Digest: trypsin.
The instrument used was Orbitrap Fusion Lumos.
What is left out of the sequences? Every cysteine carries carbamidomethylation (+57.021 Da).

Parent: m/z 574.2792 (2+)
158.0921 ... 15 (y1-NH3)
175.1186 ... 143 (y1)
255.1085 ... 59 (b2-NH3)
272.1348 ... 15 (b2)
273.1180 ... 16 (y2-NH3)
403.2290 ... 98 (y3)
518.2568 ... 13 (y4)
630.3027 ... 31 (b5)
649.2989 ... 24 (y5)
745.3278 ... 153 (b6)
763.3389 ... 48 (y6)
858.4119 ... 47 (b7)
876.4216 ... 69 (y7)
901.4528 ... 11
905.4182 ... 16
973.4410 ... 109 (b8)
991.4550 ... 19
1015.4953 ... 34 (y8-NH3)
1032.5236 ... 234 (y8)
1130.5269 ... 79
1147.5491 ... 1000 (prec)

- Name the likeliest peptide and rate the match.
  DRLNMDLDR
Conf.: secure

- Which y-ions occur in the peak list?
  y1, y3, y4, y5, y6, y7 and y8.

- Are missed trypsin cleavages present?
  Count: 1. Location: after R2.